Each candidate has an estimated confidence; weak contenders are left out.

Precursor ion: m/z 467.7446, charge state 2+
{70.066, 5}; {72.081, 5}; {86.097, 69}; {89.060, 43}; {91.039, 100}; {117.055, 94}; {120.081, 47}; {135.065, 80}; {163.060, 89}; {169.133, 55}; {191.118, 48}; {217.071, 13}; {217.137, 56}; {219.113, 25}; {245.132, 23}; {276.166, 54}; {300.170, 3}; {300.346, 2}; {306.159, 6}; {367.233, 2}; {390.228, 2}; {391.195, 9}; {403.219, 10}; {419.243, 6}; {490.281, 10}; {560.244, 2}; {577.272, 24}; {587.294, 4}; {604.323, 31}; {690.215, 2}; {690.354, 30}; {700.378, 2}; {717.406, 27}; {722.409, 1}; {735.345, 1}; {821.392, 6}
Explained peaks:
276.166  y2
391.195  y3
577.272  y4
690.354  y5
821.392  y6
245.132  b2
560.244  y4-NH3
217.137  a2
86.097  imm. L/I
Peptide matches:
1. LMIWDTR [likely]
2. IMIWDTR [long shot]
I/L variants: identical fragment masses.
Precursor neutral mass: 933.475 Da

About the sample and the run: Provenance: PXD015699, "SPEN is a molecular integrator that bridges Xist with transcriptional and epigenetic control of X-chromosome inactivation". The sample was prepared from Mus musculus. Sample details: material: nuclear extract; extract: GFP-trap immunoprecipitate. Protein cleavage by trypsin. Measured on Q Exactive HF-X (HCD).